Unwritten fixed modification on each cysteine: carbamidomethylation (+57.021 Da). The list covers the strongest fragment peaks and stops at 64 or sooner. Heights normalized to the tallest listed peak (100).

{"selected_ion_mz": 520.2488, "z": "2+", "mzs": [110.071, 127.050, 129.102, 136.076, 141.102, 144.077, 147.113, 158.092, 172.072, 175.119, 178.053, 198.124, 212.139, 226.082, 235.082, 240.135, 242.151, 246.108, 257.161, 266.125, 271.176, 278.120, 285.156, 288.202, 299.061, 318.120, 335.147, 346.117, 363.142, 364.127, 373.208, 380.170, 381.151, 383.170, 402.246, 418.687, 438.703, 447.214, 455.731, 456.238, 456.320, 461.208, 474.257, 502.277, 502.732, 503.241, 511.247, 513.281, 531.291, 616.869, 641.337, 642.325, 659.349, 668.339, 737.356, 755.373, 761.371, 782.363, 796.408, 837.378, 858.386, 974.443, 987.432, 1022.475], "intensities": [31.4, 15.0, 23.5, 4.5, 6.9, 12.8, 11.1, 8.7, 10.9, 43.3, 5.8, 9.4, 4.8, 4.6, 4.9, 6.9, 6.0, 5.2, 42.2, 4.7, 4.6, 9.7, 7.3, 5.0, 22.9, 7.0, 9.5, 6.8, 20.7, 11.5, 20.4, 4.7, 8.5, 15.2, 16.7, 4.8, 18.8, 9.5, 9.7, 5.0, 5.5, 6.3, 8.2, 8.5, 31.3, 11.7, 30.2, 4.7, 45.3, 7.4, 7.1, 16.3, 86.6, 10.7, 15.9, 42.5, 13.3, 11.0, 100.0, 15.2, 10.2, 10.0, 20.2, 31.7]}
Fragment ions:
mz,ion
110.071,immonium H
158.092,y(1)-NH3
175.119,y(1)
226.082,b(2)-H2O
246.108,b(4)-H2O++
266.125,int. HQ
271.176,y(2)-NH3
288.202,y(2)
363.142,b(3)-H2O
364.127,b(3)-NH3
380.170,int. NHQ
381.151,b(3)
402.246,y(3)
447.214,y(7)-NH3++
455.731,y(7)++
511.247,parent-H2O++
513.281,y(4)-H2O
531.291,y(4)
641.337,y(5)-H2O
642.325,y(5)-NH3
659.349,y(5)
796.408,y(6)
Candidate peptides:
#1 ENHQENLR (prob. 99%)
Mods: none
Intensity explained: 46%
Backbone bonds with an ion: 7 of 7
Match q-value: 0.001
Protein: Cell growth-regulating nucleolar protein (Lyar, Q08288)
Residues: 206-213
Peptide ends: one end was not made by the enzyme
Order not fixed by the main ion series: none

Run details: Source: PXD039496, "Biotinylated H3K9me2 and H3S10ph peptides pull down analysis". Source species: Mus musculus. Experimental condition: strain: EGFP-SSC cell line; material: spermatogonial stem cell lysate; treatment: H3K9me2 peptide bait; time: 48 h differentiation co-culture; extract: biotin-streptavidin peptide pull-down, on-bead digest. Proteolysis: trypsin. These spectra were measured on Orbitrap Fusion Lumos. Fragment peaks have been charge-reduced to 1+ wherever their charge could be determined.